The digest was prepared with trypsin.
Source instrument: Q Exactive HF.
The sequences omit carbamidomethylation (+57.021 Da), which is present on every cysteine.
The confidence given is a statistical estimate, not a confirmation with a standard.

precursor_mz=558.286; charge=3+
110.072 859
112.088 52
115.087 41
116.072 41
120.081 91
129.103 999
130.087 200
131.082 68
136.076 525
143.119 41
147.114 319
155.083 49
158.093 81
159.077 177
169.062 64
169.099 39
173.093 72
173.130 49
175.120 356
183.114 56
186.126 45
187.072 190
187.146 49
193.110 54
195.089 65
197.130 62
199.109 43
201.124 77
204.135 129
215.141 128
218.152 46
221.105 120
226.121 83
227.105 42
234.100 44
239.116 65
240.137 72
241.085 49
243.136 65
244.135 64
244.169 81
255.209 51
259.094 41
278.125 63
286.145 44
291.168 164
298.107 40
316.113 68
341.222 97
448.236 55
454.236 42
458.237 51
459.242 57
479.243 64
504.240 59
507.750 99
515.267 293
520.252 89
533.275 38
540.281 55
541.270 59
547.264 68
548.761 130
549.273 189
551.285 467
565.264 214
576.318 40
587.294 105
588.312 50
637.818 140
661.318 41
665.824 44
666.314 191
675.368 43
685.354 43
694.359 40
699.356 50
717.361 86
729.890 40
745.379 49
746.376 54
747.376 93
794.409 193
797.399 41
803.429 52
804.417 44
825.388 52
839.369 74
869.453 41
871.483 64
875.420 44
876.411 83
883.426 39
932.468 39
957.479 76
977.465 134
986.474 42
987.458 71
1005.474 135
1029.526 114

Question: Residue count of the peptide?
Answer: Peptide length = 16 residues.

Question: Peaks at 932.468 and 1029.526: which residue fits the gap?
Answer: The two peaks differ by 97.058; this matches proline (P), residue mass 97.053.

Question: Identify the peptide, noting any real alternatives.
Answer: EGVLTGSPEQKEEAAK
Probability: 99%

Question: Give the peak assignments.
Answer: 129.103 [y1-H2O], 147.114 [y1], 515.267 [y9^2], 130.087 [y1-NH3], 187.072 [b2], 159.077 [a2], 637.818 [y12^2], 1029.526 [y9], 587.294 [y11^2], 201.124 [y2-NH3], 169.062 [b2-H2O], 803.429 [y7], 218.152 [y2], 675.368 [y6], 685.354 [y13-H2O^2], 694.359 [y13^2], 932.468 [y8]

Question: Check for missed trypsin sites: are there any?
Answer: Cleavage was missed after K11, for a total of 1.

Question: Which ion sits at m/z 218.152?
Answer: The peak at m/z 218.152 is the ion y2, which here means the last 2 residues (AK), charge 1+.

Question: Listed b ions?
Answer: b2.

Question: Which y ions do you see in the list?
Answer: y1, y2, y6, y7, y8, y9, y11, y12 and y13.